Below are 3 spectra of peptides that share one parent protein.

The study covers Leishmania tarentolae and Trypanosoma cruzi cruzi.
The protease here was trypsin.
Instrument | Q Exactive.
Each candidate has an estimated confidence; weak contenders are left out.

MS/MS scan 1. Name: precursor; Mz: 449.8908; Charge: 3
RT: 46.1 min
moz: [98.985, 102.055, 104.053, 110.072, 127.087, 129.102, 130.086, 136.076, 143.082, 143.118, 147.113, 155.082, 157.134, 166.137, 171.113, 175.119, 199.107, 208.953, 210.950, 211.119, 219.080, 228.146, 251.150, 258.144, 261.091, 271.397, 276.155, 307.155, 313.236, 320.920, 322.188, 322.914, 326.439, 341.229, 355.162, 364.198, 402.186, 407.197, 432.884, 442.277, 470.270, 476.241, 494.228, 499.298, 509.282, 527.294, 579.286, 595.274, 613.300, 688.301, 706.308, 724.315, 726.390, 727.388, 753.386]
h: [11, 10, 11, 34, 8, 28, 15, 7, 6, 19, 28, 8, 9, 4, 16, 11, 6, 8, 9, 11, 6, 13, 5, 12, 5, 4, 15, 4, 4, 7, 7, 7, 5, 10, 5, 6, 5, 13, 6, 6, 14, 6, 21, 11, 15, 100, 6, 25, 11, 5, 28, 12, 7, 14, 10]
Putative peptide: ARLEGPETSMEK - 99%
Identified fragments: 102.055 (imm E); 104.053 (imm M); 127.087 (int GP-CO); 129.102 (y1-H2O); 130.086 (y1-NH3); 147.113 (y1); 155.082 (int GP); 211.119 (b2-NH3); 219.080 (int SM); 228.146 (b2); 258.144 (y2-H2O); 261.091 (int ME); 276.155 (y2); 313.236 (a3); 341.229 (b3); 402.186 (y7-H2O++); 407.197 (y3); 442.277 (a4); 470.270 (b4); 494.228 (y4); 499.298 (a5); 509.282 (b5-H2O); 527.294 (b5); 595.274 (y5); 706.308 (y6-H2O); 724.315 (y6); 753.386 (b7)

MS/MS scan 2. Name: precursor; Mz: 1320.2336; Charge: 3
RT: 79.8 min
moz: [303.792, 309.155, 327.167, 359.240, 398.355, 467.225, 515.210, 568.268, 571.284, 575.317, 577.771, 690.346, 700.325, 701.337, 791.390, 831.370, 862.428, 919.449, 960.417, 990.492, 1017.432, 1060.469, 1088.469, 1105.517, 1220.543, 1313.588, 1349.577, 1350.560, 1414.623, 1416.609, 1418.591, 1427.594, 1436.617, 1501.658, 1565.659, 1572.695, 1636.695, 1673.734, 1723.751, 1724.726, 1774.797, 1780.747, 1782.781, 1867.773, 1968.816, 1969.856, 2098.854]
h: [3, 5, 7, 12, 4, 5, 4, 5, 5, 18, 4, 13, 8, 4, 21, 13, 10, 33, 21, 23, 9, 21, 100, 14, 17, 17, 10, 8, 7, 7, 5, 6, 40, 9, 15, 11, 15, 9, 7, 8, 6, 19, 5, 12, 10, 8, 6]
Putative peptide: VREGEEMEGAPQTSATTSETSGSAESEDDAGATDSEIAR - 99%
Identified fragments: 309.155 (int PQT-H2O); 327.167 (int PQT); 359.240 (y3); 571.284 (b5); 575.317 (y5); 690.346 (y6); 700.325 (b6); 791.390 (y7); 831.370 (b7); 862.428 (y8); 919.449 (y9); 960.417 (b8); 990.492 (y10); 1017.432 (b9); 1060.469 (a10); 1088.469 (b10); 1105.517 (y11); 1220.543 (y12); 1313.588 (b12); 1349.577 (y13); 1414.623 (b13); 1418.591 (y14-H2O); 1427.594 (b28++); 1436.617 (y14); 1501.658 (b14); 1565.659 (y15); 1572.695 (b15); 1636.695 (y16); 1673.734 (b16); 1774.797 (b17); 1780.747 (y18); 1867.773 (y19); 1968.816 (y20)

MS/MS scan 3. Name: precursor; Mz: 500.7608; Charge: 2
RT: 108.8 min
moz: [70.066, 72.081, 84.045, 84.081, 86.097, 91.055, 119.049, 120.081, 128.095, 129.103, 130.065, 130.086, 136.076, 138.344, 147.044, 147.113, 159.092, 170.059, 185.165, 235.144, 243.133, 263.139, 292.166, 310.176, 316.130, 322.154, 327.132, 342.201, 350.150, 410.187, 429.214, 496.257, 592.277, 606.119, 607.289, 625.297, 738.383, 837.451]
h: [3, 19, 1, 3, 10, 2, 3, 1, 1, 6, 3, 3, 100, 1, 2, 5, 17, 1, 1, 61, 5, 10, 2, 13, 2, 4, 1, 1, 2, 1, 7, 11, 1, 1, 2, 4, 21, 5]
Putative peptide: YVLEWYK - 99%
Identified fragments: 72.081 (imm V); 84.045 (imm E-H2O); 84.081 (imm K-NH3); 86.097 (imm L/I); 129.103 (y1-H2O); 130.086 (y1-NH3); 136.076 (imm Y); 147.113 (y1); 159.092 (imm W); 235.144 (a2); 243.133 (int LE); 263.139 (b2); 292.166 (y2-H2O); 310.176 (y2); 316.130 (int EW); 322.154 (int WY-CO); 342.201 (int VLE); 350.150 (int WY); 429.214 (int LEW); 496.257 (y3); 592.277 (int LEWY); 607.289 (y4-H2O); 625.297 (y4); 738.383 (y5); 837.451 (y6)

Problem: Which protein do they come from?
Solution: Uncharacterized protein (LtaPh_1513400, A0A640KIL4, Leishmania tarentolae).

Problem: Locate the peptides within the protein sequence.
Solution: ARLEGPETSMEK (81-92), YVLEWYK (93-99), VREGEEMEGAPQTSATTSETSGSAESEDDAGATDSEIAR (234-272).

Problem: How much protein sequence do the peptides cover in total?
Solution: 20% coverage, from 58 of 295 residues.